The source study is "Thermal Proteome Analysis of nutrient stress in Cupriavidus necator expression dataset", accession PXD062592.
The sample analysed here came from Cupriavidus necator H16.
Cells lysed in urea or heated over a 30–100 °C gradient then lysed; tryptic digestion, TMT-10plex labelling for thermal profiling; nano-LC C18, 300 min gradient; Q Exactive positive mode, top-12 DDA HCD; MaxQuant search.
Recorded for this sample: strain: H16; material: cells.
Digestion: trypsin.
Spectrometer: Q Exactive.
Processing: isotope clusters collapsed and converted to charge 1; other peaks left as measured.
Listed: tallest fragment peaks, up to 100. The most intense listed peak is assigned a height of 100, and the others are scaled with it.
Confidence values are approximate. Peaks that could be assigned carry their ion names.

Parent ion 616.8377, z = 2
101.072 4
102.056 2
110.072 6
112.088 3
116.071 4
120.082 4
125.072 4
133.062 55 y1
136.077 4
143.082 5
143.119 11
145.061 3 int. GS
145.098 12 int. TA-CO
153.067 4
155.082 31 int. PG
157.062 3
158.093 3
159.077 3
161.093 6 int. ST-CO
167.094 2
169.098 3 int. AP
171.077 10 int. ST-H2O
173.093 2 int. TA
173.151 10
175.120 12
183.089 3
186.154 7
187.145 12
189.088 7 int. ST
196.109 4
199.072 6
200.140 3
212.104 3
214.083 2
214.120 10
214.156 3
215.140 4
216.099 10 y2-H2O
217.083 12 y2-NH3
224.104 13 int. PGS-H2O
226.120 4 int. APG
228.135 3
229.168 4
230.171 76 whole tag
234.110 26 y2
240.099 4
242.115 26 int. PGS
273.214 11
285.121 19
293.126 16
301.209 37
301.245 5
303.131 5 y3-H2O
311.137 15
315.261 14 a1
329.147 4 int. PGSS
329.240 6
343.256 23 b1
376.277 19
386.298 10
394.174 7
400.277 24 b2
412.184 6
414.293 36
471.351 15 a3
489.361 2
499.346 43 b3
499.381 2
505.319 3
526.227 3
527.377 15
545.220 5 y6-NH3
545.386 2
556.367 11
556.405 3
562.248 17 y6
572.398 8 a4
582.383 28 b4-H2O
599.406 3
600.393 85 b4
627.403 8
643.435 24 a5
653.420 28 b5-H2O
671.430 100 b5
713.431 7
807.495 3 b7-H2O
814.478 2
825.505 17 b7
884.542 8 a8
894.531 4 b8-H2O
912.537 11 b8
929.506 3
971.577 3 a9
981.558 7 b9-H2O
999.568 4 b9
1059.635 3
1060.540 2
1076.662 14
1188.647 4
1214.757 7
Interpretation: (tmt)-IGVTAPGSSTN
Assignment confidence: firm
PTMs: a TMT 6/10/11-plex tag on the N-terminus
Explained intensity: 64%
Cleavages seen: 9 of 10
Taxon: Cupriavidus necator
Observed mass: 1231.661 Da
Residues whose order the peaks leave open: P6-G7